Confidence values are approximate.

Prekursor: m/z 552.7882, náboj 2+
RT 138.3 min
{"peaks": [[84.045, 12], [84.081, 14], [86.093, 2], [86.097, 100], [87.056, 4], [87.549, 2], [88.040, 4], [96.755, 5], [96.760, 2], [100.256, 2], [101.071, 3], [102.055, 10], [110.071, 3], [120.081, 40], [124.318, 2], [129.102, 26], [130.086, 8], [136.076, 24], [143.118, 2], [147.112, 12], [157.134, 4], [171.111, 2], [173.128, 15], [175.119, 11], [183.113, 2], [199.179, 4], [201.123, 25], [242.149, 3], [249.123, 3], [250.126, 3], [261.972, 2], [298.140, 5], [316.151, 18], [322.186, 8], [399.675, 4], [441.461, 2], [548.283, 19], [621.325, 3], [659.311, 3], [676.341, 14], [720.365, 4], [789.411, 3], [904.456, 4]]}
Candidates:
#1 LSDIQPEFR [confident, 99%]
Formula: C49H77N13O16; Bonds covered: 6 of 8; Protein: GB1/RHD3-type G domain-containing protein (TRIADDRAFT_59772, B3S6E0); Measured neutral mass: 1103.562 Da; Residues whose order the peaks leave open: L1-S2, P6-E7
Interpreted peaks:
175.119,y1+
322.186,y2+
548.283,y4+
676.341,y5+
904.456,y7+
201.123,b2+
316.151,b3+
659.311,y5-NH3+
183.113,b2-H2O+
298.140,b3-H2O+
173.128,a2+
242.149,IQ internal
84.045,E-H2O immonium
86.097,L/I immonium
88.040,D immonium
101.071,Q immonium
102.055,E immonium
120.081,F immonium

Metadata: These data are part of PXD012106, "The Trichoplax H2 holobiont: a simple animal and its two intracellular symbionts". The sample is from Trichoplax sp. H2. Experimental condition: material: whole animals. Proteins were proteolysed with trypsin. Tandem mass spectra were obtained on Q Exactive by means of HCD fragmentation.